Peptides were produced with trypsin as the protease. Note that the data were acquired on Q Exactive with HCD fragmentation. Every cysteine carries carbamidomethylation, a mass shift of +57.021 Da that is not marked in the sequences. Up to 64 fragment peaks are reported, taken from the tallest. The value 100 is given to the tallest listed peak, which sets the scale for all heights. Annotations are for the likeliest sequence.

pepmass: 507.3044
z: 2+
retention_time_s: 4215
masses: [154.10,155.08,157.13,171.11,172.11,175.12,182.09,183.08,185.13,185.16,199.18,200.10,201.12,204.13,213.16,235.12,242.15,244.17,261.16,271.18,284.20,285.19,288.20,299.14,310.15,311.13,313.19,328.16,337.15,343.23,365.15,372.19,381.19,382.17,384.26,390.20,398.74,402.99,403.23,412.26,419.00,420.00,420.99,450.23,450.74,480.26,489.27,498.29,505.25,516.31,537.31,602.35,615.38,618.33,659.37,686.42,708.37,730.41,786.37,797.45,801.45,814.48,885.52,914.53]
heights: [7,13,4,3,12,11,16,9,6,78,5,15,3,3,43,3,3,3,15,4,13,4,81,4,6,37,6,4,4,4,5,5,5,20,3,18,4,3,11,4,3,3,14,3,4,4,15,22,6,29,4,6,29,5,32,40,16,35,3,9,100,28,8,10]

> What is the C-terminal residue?
That is lysine (K).

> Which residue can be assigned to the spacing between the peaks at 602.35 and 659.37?
The gap comes to 57.02. The residue that fits is glycine (G), residue mass 57.02.

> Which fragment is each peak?
157.13 int LA-CO
171.11 int GL
185.13 int LA
185.16 a2
200.10 int AAG
204.13 y2
213.16 b2
242.15 int AGL
261.16 y3
284.20 b3
313.19 int LAAG
372.19 y4-H2O
384.26 a5
390.20 y4
412.26 b5
489.27 y5
602.35 y6
659.37 y7
730.41 y8
801.45 y9
914.53 y10

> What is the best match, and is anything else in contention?
VLAAGLVEGGK
Posterior probability: 0.99

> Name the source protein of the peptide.
Elongation factor Tu (tufA, O66429), residues 35 to 45.